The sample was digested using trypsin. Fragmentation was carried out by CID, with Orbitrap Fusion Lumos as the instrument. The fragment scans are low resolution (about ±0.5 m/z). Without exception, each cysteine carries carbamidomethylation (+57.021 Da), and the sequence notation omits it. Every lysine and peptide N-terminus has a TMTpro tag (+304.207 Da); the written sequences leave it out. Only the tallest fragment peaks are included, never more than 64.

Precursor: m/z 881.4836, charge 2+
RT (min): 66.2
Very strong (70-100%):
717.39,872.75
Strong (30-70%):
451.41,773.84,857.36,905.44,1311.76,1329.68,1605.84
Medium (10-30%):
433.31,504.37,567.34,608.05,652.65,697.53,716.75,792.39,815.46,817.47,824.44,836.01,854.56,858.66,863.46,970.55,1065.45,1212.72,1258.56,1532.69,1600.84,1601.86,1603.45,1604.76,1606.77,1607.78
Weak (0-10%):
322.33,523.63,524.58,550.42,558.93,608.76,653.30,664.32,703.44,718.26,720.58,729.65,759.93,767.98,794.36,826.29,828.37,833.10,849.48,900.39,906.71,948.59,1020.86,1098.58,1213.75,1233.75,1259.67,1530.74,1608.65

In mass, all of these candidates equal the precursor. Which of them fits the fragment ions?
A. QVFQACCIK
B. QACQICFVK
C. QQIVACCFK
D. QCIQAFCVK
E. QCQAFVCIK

Answer: B
Matched b and y ions by option: 4 for A, 16 for B, 5 for C, 8 for D and 6 for E.

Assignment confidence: firm
Peak identities:
| m/z | ion |
|---|---|
| 451.41 | y1 |
| 550.42 | y2 |
| 697.53 | y3 |
| 857.36 | y4 |
| 970.55 | y5 |
| 1098.58 | y6 |
| 1258.56 | y7 |
| 1329.68 | y8 |
| 433.31 | b1 |
| 504.37 | b2 |
| 664.32 | b3 |
| 792.39 | b4 |
| 905.44 | b5 |
| 1065.45 | b6 |
| 1212.72 | b7 |
| 1311.76 | b8 |
| 872.75 | parent-18^2+ |
| 1213.75 | b7 isotope |
| 1259.67 | y7 isotope |